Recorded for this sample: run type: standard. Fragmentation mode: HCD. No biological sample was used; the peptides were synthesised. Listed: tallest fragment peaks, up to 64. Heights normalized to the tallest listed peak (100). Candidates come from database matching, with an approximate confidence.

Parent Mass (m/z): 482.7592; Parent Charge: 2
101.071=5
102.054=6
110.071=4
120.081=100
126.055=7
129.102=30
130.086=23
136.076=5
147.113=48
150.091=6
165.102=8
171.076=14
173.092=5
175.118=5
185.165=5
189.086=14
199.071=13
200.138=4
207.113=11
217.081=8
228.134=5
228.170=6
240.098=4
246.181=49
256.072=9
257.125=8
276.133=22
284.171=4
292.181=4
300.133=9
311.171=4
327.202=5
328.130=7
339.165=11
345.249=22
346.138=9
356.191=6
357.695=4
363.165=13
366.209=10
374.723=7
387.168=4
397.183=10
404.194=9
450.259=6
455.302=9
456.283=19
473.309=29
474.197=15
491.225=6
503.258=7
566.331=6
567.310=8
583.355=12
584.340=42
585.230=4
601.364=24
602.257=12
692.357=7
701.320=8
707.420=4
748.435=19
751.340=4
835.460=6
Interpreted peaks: 101.071 [imm(Q)], 102.054 [a1], 120.081 [imm(F)], 129.102 [y1-H2O], 130.086 [y1-NH3], 147.113 [y1], 189.086 [a2], 199.071 [b2-H2O], 200.138 [int. QV-CO], 217.081 [b2], 228.134 [int. QV], 228.170 [y2-H2O], 246.181 [y2], 257.125 [int. QQ], 276.133 [int. FQ], 327.202 [int. QVV], 345.249 [y3], 346.138 [b3-H2O], 356.191 [int. QQV], 363.165 [int. SFQ], 366.209 [y6-NH3++], 374.723 [y6++], 404.194 [int. FQQ], 456.283 [y4-NH3], 473.309 [y4], 474.197 [b4-H2O], 491.225 [int. SFQQ], 503.258 [int. FQQV], 584.340 [y5-NH3], 601.364 [y5], 602.257 [b5-H2O], 701.320 [b6-H2O], 748.435 [y6], 835.460 [y7]
Top candidate: ESFQQVVK, probability 99%
Modifications: none | Chemical formula: C43H69N11O14 | Monoisotopic mass: 963.5025 Da | Mass error: +1.3 ppm